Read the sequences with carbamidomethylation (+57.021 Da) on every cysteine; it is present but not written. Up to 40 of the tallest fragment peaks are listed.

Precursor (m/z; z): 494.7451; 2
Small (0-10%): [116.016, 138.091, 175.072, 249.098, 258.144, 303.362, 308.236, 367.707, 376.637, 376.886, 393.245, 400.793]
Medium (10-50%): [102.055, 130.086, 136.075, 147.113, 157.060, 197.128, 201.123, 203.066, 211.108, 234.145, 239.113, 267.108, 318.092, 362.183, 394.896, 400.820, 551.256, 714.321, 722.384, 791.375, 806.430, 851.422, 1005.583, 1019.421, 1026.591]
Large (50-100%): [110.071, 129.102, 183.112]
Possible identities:
1. HELGNYQK (very high, 99%)
Elemental formula: C43H65N13O14
Calculated mass: 987.4774 Da
Explained intensity: 51%
Cleavages seen: 5 of 7
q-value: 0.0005
Protein match: Paramyosin (A0A3Q0KEE5)
Ions assigned: 102.055 is imm(E), 110.071 is imm(H), 129.102 is y1-H2O, 130.086 is y1-NH3, 136.075 is imm(Y), 147.113 is y1, 239.113 is a2, 249.098 is b2-H2O, 258.144 is y2-NH3, 267.108 is b2, 362.183 is b3-H2O, 551.256 is b5, 714.321 is b6, 722.384 is y6, 851.422 is y7

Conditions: The sample material stems from Schistosoma mansoni. Recorded for this sample: material: esophageal fragment of adult worm; time: adult, 45 days after mouse infection. Digestion of the proteins employed trypsin. Acquired on Q Exactive HF.